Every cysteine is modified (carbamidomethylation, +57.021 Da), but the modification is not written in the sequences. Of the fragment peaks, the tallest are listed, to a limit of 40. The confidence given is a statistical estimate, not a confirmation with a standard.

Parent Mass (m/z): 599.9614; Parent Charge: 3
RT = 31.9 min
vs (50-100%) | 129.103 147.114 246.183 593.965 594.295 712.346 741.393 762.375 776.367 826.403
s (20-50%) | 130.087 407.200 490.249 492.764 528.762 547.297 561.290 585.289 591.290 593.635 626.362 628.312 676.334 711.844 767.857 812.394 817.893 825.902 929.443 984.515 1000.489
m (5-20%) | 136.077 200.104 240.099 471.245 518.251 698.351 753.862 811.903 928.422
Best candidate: RVLQEDKDHWDEVK via the M+1 peak (confidence 90%)
Molecular formula: C78H121N23O26 | Matched intensity: 74% | Protein's organism: Homo sapiens | Stretches of unproven order: R1-E5
Peak identities:
mz,ion
129.103,y1-H2O
130.087,y1-NH3
147.114,y1
246.183,y2
407.200,y6^2
490.249,y4
492.764,b8^2
528.762,y8^2
561.290,b9^2
593.635,precursor-H2O^3
593.965,precursor-NH3^3
594.295,precursor-NH3^3 M+1
626.362,b5
676.334,y5
711.844,b11^2
712.346,b11^2 M+1
741.393,b6
767.857,b12-NH3^2
776.367,b12^2
811.903,y13-H2O^2
812.394,y13-NH3^2
825.902,b13^2
826.403,b13^2 M+1
928.422,y7
984.515,b8

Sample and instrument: Sample species: Homo sapiens. Note that fragmentation was by HCD.